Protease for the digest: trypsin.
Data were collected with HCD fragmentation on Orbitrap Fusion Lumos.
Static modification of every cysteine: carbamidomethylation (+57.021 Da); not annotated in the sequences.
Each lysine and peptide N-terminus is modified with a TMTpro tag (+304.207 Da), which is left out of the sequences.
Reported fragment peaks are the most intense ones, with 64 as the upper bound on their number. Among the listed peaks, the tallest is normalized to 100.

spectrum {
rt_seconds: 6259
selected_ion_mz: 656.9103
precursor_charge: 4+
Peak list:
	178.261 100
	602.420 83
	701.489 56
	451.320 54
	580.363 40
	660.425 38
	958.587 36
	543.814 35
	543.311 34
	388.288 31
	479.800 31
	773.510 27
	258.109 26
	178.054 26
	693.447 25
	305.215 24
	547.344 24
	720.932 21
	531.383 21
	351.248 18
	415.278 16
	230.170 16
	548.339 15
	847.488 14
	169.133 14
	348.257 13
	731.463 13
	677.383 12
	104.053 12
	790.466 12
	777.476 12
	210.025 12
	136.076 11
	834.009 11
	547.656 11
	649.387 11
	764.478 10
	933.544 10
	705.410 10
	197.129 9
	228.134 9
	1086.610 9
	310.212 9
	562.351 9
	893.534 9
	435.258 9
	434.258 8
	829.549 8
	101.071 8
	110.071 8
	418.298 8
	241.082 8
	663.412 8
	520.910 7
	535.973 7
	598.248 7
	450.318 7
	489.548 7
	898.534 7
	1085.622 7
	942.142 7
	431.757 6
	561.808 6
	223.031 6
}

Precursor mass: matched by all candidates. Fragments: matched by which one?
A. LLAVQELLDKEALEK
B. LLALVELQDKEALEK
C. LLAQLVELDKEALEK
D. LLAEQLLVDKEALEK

A; LLAVQELLDKEALEK. Count the b and y ions that match: 16 for A, 10 for B, 11 for C and 11 for D.

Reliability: near certain
Peaks accounted for: Imm-Q = 101.071; tag ion = 305.215; b1 = 418.298; y1 = 451.320; b2 = 531.383; y2-H2O = 562.351; y2 = 580.363; b3 = 602.420; y6++ = 663.412; int. DKE = 677.383; y3 = 693.447; b4 = 701.489; y7++ = 720.932; y4 = 764.478; y8++ = 777.476; int. LDKE = 790.466; b5 = 829.549; y9++ = 834.009; y5 = 893.534; y10++ = 898.534; b6 = 958.587